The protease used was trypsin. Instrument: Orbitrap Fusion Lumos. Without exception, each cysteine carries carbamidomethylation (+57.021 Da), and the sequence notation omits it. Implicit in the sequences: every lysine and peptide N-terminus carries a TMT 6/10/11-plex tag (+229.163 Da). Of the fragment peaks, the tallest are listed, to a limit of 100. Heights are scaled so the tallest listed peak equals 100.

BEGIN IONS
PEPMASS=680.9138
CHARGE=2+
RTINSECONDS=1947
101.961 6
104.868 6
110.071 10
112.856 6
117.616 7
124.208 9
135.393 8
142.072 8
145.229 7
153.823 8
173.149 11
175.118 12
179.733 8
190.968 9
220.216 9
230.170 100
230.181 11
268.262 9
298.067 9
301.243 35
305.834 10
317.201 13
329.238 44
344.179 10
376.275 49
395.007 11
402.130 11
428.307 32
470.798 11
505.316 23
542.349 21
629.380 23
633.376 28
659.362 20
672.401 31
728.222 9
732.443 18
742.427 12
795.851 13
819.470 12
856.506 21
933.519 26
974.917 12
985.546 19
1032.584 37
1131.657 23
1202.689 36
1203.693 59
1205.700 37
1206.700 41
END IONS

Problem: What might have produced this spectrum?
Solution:
1. VVNSVQEK [0.99]

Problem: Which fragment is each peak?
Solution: whole tag at 230.170 | a1 at 301.243 | b1 at 329.238 | y1 at 376.275 | b2 at 428.307 | y2 at 505.316 | b3 at 542.349 | b4 at 629.380 | y3 at 633.376 | prec-17^2 at 672.401 | y4 at 732.443 | y5 at 819.470 | b6 at 856.506 | y6 at 933.519 | b7 at 985.546 | y7 at 1032.584

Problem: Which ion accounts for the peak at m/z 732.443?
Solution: The peak at m/z 732.443 is y4: the last 4 residues (VQEK), charge 1+.